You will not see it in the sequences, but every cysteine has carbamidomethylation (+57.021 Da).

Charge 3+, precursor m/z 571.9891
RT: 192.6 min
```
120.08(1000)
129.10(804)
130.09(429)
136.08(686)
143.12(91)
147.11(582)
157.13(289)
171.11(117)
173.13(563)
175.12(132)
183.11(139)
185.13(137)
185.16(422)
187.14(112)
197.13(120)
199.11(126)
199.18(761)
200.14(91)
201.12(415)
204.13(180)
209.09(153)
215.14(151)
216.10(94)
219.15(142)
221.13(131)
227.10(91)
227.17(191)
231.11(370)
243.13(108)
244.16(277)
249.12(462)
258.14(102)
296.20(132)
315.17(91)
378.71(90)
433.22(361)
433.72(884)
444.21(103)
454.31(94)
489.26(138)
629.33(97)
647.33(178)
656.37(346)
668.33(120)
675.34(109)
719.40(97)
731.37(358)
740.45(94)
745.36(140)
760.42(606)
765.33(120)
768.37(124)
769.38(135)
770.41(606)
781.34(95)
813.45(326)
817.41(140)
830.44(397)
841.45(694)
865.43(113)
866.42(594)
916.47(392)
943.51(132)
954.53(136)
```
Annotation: y1+ +K at 147.11, y2+ +G at 204.13, y6+ at 647.33, y7+ +I at 760.42, b4+ at 454.31, b6+ +SD at 656.37, b7+ +N at 770.41, b8+ +A at 841.45, b9+ +I at 954.53, y1-H2O+ at 129.10, y1-NH3+ at 130.09, y6-H2O+ at 629.33, y6-H2O++ at 315.17, b4-NH3++ at 219.15, a8+ at 813.45, SLG internal at 258.14, IENS internal at 444.21
Putative peptide: RIALSDNAIIENSLGK (0.99)
Formula: C73H128N22O25 | Explained intensity: 31% | Residues the ladder does not order: R1-L4, S5-D6, E11-L14

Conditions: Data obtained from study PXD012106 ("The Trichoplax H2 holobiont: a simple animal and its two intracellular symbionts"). Taxonomy: Trichoplax sp. H2. The sample: material: whole animals. Enzymatic digestion was performed using trypsin. For these measurements the instrument was Q Exactive and fragmentation was done by HCD.